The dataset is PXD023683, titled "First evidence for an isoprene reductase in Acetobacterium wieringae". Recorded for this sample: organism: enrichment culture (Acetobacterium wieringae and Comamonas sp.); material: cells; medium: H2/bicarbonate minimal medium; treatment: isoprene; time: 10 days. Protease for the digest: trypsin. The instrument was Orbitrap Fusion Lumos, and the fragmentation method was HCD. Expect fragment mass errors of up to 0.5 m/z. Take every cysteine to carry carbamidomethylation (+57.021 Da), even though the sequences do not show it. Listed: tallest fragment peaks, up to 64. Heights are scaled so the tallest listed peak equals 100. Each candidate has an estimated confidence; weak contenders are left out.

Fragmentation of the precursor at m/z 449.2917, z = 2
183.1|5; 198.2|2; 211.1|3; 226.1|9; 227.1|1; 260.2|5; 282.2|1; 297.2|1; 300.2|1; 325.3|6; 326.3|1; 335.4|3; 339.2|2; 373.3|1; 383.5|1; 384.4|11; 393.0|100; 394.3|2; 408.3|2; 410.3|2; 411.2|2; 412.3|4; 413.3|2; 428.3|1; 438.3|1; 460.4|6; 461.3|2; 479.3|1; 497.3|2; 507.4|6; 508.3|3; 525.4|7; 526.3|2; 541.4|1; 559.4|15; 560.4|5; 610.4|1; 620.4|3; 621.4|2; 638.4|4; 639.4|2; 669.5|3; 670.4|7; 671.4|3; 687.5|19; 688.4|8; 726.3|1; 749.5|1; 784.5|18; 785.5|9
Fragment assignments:
183.1: a2
211.1: b2
260.2: y2
393.0: y7++
410.3: a4
460.4: y4
461.3: y4 isotope
507.4: b5-H2O
525.4: b5
526.3: b5 isotope
559.4: y5
560.4: y5 isotope
620.4: b6-H2O
638.4: b6
639.4: b6 isotope
669.5: y6-H2O
670.4: y6-NH3
671.4: y6-NH3 isotope
687.5: y6
688.4: y6 isotope
784.5: y7
785.5: y7 isotope
Potential peptides:
- LPQVSIIK, probability 0.99
Modified residues: none
Elemental formula: C42H76N10O11
Error: -0.7 ppm
Matched intensity: 78%
Bonds covered: 6 of 7
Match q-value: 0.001
Residues the ladder does not order: I7-K8